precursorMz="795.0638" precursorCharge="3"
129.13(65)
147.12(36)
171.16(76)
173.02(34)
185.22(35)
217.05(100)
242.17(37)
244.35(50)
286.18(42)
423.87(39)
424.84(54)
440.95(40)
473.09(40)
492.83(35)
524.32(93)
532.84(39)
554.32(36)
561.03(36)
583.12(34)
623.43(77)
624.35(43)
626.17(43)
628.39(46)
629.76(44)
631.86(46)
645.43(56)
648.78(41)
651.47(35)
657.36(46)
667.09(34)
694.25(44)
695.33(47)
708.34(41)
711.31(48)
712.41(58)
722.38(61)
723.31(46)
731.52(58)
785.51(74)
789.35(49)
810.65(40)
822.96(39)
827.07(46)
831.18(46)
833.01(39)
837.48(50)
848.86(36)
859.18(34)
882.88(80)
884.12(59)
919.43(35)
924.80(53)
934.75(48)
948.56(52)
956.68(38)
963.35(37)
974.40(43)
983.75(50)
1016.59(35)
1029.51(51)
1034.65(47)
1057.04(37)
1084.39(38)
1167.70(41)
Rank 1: TDVN[+0.9840]STIKNEIDSQDVVVFMK
Assignment confidence: 50%
Lower-ranked matches: TDVNSTIKN[+0.9840]EIDSQDVVVFMK [40%]
Localization is not certain.
Fragment matches for the first candidate: 147.12 y1; 524.32 y4; 623.43 y5; 722.38 y6; 837.48 y7; 1167.70 y10; 882.88 y15++; 1034.65 y18++; 1084.39 y19++; 217.05 b2; 974.40 b9; 129.13 y1-H2O; 789.35 precursor-H2O+++

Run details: The sample was sourced from Methylorubrum extorquens PA1. Sample conditions: strain: PA1; material: bacterial cells. Enzymatic digestion was performed using trypsin. Measured on Orbitrap Fusion (HCD). Fragments were measured at unit resolution, so match them within 0.5 m/z.